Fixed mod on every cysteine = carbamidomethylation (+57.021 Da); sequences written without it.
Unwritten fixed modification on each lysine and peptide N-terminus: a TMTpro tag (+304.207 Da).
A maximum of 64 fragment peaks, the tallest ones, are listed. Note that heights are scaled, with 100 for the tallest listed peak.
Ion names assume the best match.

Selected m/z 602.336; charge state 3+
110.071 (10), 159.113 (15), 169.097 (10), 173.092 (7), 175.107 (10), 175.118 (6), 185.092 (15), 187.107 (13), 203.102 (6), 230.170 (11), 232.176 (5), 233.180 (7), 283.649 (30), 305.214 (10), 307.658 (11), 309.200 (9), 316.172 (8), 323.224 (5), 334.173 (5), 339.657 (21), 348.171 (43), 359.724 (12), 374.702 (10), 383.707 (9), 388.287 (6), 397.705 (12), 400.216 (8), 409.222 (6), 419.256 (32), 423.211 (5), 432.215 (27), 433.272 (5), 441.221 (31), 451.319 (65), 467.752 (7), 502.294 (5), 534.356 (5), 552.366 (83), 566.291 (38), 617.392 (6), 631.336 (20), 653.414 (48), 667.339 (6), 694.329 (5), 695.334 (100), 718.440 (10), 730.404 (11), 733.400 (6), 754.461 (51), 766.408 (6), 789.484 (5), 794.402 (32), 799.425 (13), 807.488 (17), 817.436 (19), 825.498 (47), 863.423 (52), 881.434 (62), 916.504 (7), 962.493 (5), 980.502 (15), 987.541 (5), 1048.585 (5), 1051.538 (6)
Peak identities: 159.113 internal VS-28; 169.097 internal VS-18; 173.092 internal AT; 175.107 internal TT-28; 185.092 internal TT-18; 187.107 internal VS; 203.102 internal TT; 305.214 intact tag; 419.256 b(1); 451.319 y(1); 502.294 b(2)-64; 534.356 y(2)-18; 552.366 y(2); 566.291 b(2); 631.336 b(3)-64; 653.414 y(3); 667.339 a(3); 695.334 b(3); 730.404 b(4)-64; 754.461 y(4); 766.408 a(4); 794.402 b(4); 807.488 y(5)-18; 817.436 b(5)-64; 825.498 y(5); 863.423 b(5)-18; 881.434 b(5); 916.504 b(6)-64; 962.493 b(6)-18; 980.502 b(6); 987.541 b(7)-64; 1051.538 b(7)
Rank 1: NM[Oxidation]EVSVATTTK [confident]
PTMs: oxidation on M2
Formula: C64[13C]14H135N15[15N]4O26S
Matched intensity: 70%
Bond coverage: 10 of 10
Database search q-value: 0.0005
Protein: Apolipoprotein B-100 (APOB, P04114)
Species: Homo sapiens
Neutral mass: 1803.986 Da

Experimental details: The sample was prepared from Homo sapiens. enzyme=trypsin. Setup: Orbitrap Exploris 480, HCD.